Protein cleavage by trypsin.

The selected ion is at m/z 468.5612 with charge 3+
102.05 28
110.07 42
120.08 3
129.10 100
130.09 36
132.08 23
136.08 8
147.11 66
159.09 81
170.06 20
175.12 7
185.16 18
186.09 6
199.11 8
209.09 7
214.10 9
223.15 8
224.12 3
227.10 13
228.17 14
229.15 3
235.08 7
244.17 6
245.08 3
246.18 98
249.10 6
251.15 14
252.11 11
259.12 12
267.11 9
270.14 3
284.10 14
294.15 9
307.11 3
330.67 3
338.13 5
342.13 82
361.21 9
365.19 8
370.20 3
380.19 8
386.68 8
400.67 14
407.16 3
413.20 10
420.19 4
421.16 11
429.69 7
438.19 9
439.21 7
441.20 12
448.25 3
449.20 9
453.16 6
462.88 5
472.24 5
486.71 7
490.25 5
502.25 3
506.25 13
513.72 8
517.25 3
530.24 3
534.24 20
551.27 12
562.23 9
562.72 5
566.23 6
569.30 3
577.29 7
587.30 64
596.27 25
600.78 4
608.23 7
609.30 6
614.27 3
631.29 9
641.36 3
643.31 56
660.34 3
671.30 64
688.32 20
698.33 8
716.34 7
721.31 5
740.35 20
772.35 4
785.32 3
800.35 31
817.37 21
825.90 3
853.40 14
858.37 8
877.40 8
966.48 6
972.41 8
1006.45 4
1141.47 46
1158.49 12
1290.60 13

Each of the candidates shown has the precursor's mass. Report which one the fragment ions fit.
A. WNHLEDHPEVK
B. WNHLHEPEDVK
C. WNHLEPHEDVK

Chosen: B (WNHLHEPEDVK).

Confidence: almost certain
Fragment ions: 147.11 y1, 246.18 y2, 361.21 y3, 490.25 y4, 587.30 y5, 294.15 y5++, 716.34 y6, 853.40 y7, 966.48 y8, 609.30 y10++, 438.19 b3, 551.27 b4, 688.32 b5, 817.37 b6, 1158.49 b9, 129.10 y1-H2O, 130.09 y1-NH3, 228.17 y2-H2O, 229.15 y2-NH3, 472.24 y4-H2O, 569.30 y5-H2O, 698.33 y6-H2O, 600.78 y10-NH3++, 284.10 b2-NH3, 421.16 b3-NH3, 534.24 b4-NH3, 671.30 b5-NH3, 800.35 b6-NH3, 400.67 b6-NH3++, 449.20 b7-NH3++, 513.72 b8-NH3++, 1141.47 b9-NH3, 660.34 a5, 462.88 precursor-NH3+++, 199.11 internal-EP-CO, 209.09 internal-EP-H2O, 223.15 internal-HL-CO, 227.10 internal-EP, 245.08 internal-ED, 249.10 internal-HE-H2O, 251.15 internal-HL, 252.11 internal-NH, 267.11 internal-HE, 342.13 internal-PED, 365.19 internal-NHL, 380.19 internal-LHE, 441.20 internal-PEDV, 502.25 internal-NHLH, 517.25 internal-HLHE, 102.05 E immonium, 110.07 H immonium, 159.09 W immonium